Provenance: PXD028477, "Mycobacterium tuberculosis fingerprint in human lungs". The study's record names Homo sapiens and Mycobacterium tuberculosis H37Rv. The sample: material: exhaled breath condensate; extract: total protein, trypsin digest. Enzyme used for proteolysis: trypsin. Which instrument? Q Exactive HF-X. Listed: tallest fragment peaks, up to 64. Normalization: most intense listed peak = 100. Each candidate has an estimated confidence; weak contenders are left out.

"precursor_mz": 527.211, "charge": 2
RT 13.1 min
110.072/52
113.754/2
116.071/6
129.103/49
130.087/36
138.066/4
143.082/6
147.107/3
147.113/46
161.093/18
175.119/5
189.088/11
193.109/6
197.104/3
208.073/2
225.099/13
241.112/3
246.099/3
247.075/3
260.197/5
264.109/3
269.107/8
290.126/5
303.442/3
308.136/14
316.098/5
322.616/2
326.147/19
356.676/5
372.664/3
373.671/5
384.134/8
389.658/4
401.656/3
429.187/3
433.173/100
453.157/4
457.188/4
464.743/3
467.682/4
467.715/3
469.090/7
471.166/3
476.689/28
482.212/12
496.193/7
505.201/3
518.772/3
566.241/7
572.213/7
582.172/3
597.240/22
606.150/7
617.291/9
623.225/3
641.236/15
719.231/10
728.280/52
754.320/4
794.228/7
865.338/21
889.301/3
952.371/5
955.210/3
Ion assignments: 433.173 -> y6++, 110.072 -> imm(H), 728.280 -> y5, 129.103 -> y1-H2O, 147.113 -> y1, 130.087 -> y1-NH3, 476.689 -> y7++, 597.240 -> y4, 865.338 -> y6, 326.147 -> b3, 161.093 -> a2, 308.136 -> b3-H2O, 225.099 -> internal SH, 482.212 -> y3, 189.088 -> b2, 384.134 -> internal HMD, 269.107 -> internal HM, 469.090 -> internal MDC[Cysteinyl], 606.150 -> internal HMDC[Cysteinyl], 572.213 -> b5, 794.228 -> b6, 952.371 -> y7, 260.197 -> y2, 457.188 -> b4, 467.682 -> y7-H2O++, 197.104 -> internal SH-CO, 582.172 -> internal MDC[Cysteinyl]I, 247.075 -> internal MD, 889.301 -> b7-H2O, 241.112 -> internal HM-CO, 471.166 -> internal SHMD
Likeliest peptide: TSHMDC[Cysteinyl]IK (highly likely, 90%)
Modifications: cysteinylation on C6; Elemental formula: C40H68N12O15S3; Calculated mass: 1052.4089 Da; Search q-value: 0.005; Source protein: Serotransferrin (TF, Q29443); Measured neutral mass: 1052.407 Da